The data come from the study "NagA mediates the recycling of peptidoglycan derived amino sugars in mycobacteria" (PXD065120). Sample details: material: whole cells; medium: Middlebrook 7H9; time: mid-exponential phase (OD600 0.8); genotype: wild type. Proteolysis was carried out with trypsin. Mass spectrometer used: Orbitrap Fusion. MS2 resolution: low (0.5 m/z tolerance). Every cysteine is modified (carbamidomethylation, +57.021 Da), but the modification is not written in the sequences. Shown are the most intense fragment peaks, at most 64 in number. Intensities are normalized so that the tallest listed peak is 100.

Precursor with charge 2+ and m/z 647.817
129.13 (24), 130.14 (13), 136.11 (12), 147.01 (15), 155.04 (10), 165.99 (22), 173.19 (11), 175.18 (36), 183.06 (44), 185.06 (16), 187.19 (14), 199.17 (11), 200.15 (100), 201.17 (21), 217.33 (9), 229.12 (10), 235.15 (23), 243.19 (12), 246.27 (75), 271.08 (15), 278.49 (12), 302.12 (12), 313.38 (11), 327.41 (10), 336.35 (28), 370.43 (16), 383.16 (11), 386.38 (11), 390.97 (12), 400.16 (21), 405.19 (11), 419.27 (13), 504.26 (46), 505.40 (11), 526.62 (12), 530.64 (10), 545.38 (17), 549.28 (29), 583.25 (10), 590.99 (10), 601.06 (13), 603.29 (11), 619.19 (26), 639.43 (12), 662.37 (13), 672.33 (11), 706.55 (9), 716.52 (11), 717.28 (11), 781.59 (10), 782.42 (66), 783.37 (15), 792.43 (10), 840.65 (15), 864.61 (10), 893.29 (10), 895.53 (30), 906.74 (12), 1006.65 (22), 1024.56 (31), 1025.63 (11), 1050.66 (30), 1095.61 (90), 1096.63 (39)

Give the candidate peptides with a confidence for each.
AQAEIYDVTER (confident)

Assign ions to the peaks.
200.15 b2
1095.61 y9
782.42 y6
504.26 y4
183.06 b2-NH3
1096.63 y9 13C
175.18 y1
1024.56 y8
895.53 y7
400.16 b4
271.08 b3
783.37 y6 13C
243.19 a3
136.11 immonium Y
505.40 y4 13C
1025.63 y8 13C
405.19 y3
383.16 b4-NH3

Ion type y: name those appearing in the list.
y1, y3, y4, y6, y7, y8 and y9.

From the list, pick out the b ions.
b2, b3 and b4.

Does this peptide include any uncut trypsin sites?
Count: 0.